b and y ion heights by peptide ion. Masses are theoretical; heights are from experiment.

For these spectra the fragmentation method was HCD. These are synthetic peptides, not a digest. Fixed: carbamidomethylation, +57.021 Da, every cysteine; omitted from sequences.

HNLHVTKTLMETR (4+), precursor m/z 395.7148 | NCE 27
536.250 <100> [y4] 405.209 <92> [y3] 276.167 <61> [y2] 466.259 <52> [b8^2+] 251.630 <42> [b4^2+] 502.252 <37> [b4] 175.119 <33> [y1] 750.381 <32> [y6]
365.193 <30> [b3] 649.334 <29> [y5] 490.266 <21> [y8^2+] 539.800 <16> [y9^2+] 252.109 <15> [b2] 439.742 <12> [y7^2+] 601.320 <12> [b5] 268.628 <10> [y4^2+]
415.735 <8> [b7^2+] 348.870 <8> [b9^3+] 301.164 <5> [b5^2+] 311.175 <4> [b8^3+] 522.801 <3> [b9^2+] 405.889 <3> [y10^3+] 351.688 <3> [b6^2+]

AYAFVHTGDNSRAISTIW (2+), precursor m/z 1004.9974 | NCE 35
306.145 <100> [b3] 235.108 <85> [b2] 1320.654 <36> [y12] 1457.713 <27> [y13] 1219.607 <24> [y11] 1047.558 <23> [y9] 453.213 <14> [b4] 318.181 <9> [y2]
205.097 <7> [y1] 1556.782 <6> [y14] 1162.585 <5> [y10] 729.360 <5> [y13^2+] 933.515 <5> [y8] 689.341 <5> [b6] 524.283 <4> [y9^2+] 552.282 <3> [b5]

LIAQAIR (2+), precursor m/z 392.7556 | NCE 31
558.336 <100> [y5] 671.420 <15> [y6] 175.119 <14> [y1] 487.299 <11> [y4] 227.175 <11> [b2] 359.240 <6> [y3] 336.214 <4> [y6^2+] 288.203 <2> [y2]

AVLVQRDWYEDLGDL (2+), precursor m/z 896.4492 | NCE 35
1375.664 <100> [b11] 171.113 <88> [b2] 284.197 <79> [b3] 782.452 <47> [b7] 968.531 <40> [b8] 132.102 <37> [y1] 247.129 <35> [y2] 1260.637 <32> [b10]
1131.595 <28> [b9] 304.150 <14> [y3] 667.425 <14> [b6] 383.265 <11> [b4] 1409.633 <9> [y11] 1508.702 <9> [y12] 417.234 <8> [y4] 1660.797 <7> [b14]
1545.770 <7> [b13] 1281.575 <7> [y10] 1621.786 <7> [y13] 1488.748 <6> [b12] 532.261 <3> [y5] 484.769 <3> [b8^2+] 566.301 <2> [b9^2+] 511.324 <2> [b5]
688.336 <2> [b11^2+] 661.304 <2> [y6] 630.822 <1> [b10^2+] 824.367 <1> [y7]

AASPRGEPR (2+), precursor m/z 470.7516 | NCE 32
175.119 <100> [y1] 766.384 <49> [b8] 272.172 <21> [y2] 669.331 <20> [b7]

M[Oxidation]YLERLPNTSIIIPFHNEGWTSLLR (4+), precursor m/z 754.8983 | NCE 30
728.870 <100> [y12^2+] 785.412 <35> [y13^2+] 606.810 <25> [y10^2+] 902.829 <21> [y23^3+] 841.954 <21> [y14^2+] 822.418 <17> [b6] 961.510 <17> [y8] 1075.553 <17> [y9]
1456.733 <17> [y12] 898.496 <16> [y15^2+] 865.134 <15> [y22^3+] 311.106 <14> [b2] 832.468 <13> [y7] 942.012 <12> [y16^2+] 424.190 <11> [b3] 567.784 <10> [b9^2+]
517.260 <9> [b8^2+] 175.119 <9> [y1] 589.367 <8> [y5] 611.300 <8> [b10^2+] 957.183 <7> [y24^3+] 1033.514 <6> [b8] 680.344 <6> [y11^2+] 1221.593 <5> [b10]
822.120 <5> [y21^3+] 709.334 <5> [b5] 724.384 <5> [b12^2+] 667.842 <5> [b11^2+] 488.319 <5> [y4] 1212.612 <4> [y10] 1049.558 <4> [y18^2+] 486.249 <3> [y12^3+]
355.171 <3> [b5^2+] 1134.561 <3> [b9] 732.392 <3> [y19^3+] 288.203 <3> [y2]

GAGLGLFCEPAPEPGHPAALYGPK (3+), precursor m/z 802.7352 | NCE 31
816.461 <100> [y8] 554.301 <78> [y11^2+] 751.394 <73> [y15^2+] 667.349 <70> [y13^2+] 1107.595 <65> [y11] 1333.690 <43> [y13] 186.087 <26> [b3] 301.187 <21> [y3]
1501.780 <20> [y15] 969.464 <16> [y18^2+] 464.250 <15> [y4] 356.193 <15> [b5] 702.867 <14> [y14^2+] 244.166 <11> [y2] 895.930 <11> [y17^2+] 477.264 <10> [y9^2+]
299.171 <8> [b4] 469.277 <8> [b6] 1010.542 <7> [y10] 953.520 <7> [y9] 577.334 <7> [y5] 129.066 <6> [b2] 1054.517 <6> [y20^2+] 1404.727 <6> [y14]
815.915 <6> [y16^2+] 648.372 <5> [y6] 719.409 <5> [y7] 1236.637 <5> [y12] 616.345 <4> [b7] 1073.508 <3> [b11] 905.419 <3> [b9] 618.822 <2> [y12^2+]
408.734 <2> [y8^2+] 147.113 <2> [y1] 505.775 <2> [y10^2+] 776.376 <2> [b8] 1026.006 <2> [y19^2+] 1630.822 <1> [y16] 1299.604 <1> [b13]

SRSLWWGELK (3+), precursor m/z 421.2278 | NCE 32
444.257 <100> [b4] 446.261 <84> [y4] 630.336 <60> [b5] 632.340 <57> [y5] 260.197 <55> [y2] 331.172 <38> [b3] 147.113 <33> [y1] 244.140 <12> [b2]
315.672 <7> [b5^2+] 389.239 <5> [y3] 818.420 <3> [y6] 873.437 <2> [b7] 316.674 <2> [y5^2+] 166.090 <1> [b3^2+] 1002.479 <1> [b8] 408.711 <1> [b6^2+]

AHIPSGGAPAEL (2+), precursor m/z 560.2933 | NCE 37
691.352 <100> [b8] 322.187 <91> [b3] 209.103 <75> [b2] 429.234 <28> [y4] 132.102 <27> [y1] 859.442 <23> [b10] 620.315 <20> [b7] 394.706 <14> [b9^2+]
346.180 <8> [b8^2+] 261.145 <8> [y2] 988.485 <7> [b11] 332.182 <4> [y3] 430.225 <4> [b10^2+] 788.405 <4> [b9] 563.294 <2> [b6] 798.399 <2> [y9]
310.661 <2> [b7^2+] 506.272 <1> [b5]

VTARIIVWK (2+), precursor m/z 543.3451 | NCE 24
753.498 <100> [b7] 939.577 <68> [b8] 333.192 <50> [y2] 147.113 <44> [y1] 654.430 <17> [b6] 432.261 <15> [y3] 885.567 <9> [y7] 493.811 <9> [y8^2+]
470.292 <5> [b8^2+] 201.123 <2> [b2]

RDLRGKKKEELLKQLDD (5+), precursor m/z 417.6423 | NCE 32
272.135 <100> [b2] 134.045 <72> [y1] 451.937 <56> [b11^3+] 489.632 <39> [b12^3+] 733.944 <31> [b12^2+] 532.330 <19> [b13^3+] 620.860 <18> [b10^2+] 427.770 <14> [b7^2+]
414.242 <14> [b10^3+] 677.402 <14> [b11^2+] 249.072 <13> [y2] 575.016 <12> [b14^3+] 556.338 <7> [b9^2+] 371.228 <7> [b9^3+] 618.309 <7> [y5] 491.817 <7> [b8^2+]
797.991 <5> [b13^2+] 328.214 <5> [b8^3+] 271.164 <4> [b4^2+] 726.437 <3> [b6] 363.722 <2> [b6^2+]

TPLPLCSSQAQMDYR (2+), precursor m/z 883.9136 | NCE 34
338.182 <100> [y2] 1455.635 <91> [y12] 1245.499 <68> [y10] 199.108 <48> [b2] 1085.468 <44> [y9] 728.321 <41> [y12^2+] 312.192 <28> [b3] 998.436 <27> [y8]
175.119 <26> [y1] 783.345 <25> [y6] 1358.583 <21> [y11] 712.308 <12> [y5] 1568.720 <12> [y13] 409.245 <8> [b4]

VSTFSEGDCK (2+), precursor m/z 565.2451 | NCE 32
695.266 <100> [y6] 307.143 <69> [y2] 147.113 <67> [y1] 842.335 <53> [y7] 943.383 <46> [y8] 1030.415 <42> [y9] 187.108 <42> [b2] 479.192 <36> [y4]
608.234 <24> [y5] 422.170 <10> [y3] 421.671 <10> [y7^2+] 472.195 <4> [y8^2+]